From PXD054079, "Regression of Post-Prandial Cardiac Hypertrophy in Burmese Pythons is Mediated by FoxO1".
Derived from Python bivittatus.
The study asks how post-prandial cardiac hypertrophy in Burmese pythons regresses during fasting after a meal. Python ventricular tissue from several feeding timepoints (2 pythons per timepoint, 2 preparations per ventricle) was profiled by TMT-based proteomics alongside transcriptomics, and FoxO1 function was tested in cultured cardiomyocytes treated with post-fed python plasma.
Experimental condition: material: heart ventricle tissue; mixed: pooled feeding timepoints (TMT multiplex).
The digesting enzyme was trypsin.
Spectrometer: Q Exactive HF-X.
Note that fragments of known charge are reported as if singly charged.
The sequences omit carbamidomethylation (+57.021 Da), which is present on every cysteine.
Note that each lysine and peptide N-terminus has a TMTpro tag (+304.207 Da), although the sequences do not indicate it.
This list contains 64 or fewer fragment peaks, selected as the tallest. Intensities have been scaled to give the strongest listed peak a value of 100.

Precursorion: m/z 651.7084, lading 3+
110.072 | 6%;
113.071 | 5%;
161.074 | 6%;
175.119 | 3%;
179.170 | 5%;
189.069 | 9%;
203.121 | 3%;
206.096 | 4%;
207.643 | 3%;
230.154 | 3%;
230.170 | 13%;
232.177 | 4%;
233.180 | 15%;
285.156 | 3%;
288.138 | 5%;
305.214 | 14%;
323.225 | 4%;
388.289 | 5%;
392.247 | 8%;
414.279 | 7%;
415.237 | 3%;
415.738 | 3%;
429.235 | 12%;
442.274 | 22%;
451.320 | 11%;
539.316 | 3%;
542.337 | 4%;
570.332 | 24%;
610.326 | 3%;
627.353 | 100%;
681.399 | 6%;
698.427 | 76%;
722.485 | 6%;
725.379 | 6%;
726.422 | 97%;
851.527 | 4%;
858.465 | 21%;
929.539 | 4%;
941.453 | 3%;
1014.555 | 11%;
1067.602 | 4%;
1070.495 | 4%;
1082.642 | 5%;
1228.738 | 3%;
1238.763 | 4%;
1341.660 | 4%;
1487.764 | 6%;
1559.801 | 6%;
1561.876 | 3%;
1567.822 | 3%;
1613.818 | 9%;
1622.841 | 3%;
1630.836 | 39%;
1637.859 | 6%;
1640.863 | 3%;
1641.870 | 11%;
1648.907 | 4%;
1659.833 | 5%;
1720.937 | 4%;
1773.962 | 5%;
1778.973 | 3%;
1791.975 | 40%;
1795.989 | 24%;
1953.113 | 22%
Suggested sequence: SFGESEEKK
Assignment confidence: 0.90
Modifications: only the fixed ones
Monoisotopic mass: 1952.1036 Da
Precursor error: -0.1 ppm
Matched intensity: 10%
Cleavages seen: 6 of 8
Precursor neutral mass: 1952.103 Da
Order taken from the database: G3-E4, S5-E6
Fragment matches: 305.214 = whole tag | 392.247 = b1 | 451.320 = y1 | 539.316 = b2 | 725.379 = b4 | 941.453 = b6 | 1070.495 = b7 | 1228.738 = y5 | 1561.876 = y8 | 1953.113 = prec